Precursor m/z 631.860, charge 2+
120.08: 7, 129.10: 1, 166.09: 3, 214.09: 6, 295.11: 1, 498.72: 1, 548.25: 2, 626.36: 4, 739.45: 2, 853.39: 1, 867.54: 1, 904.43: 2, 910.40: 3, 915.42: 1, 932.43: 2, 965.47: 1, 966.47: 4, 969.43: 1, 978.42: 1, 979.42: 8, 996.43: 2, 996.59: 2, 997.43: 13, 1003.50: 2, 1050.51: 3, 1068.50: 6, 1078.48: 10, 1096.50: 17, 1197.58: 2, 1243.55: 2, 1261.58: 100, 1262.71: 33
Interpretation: RLLQDIKETF
Confidence in the match: 0.90
Modified residues: none
Molecular formula: C57H95N15O17
Share of listed intensity explained: 21%
Backbone bonds with an ion: 5 of 9
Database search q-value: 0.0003
Protein match: E3 ubiquitin-protein ligase TRIM41 (TRIM41, Q8WV44)
Species: Homo sapiens
Precursor neutral mass: 1261.705 Da
What each peak is:
166.09	y1 +F
626.36	b5
739.45	b6 +I
867.54	b7 +K
996.59	b8 +E
1262.71	precursor
120.08	imm(F)

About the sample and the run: Sample species: Homo sapiens. Experimental condition: run type: fraction series; strain: SK-N-MC expressing HLA-A*02:01; material: cells; health: Ewing sarcoma; treatment: untreated; extract: HLA class I peptides (bb7.2 immunoprecipitation); fraction: 5. There was no protease digestion in this experiment. The experiment used Orbitrap Fusion as its mass spectrometer.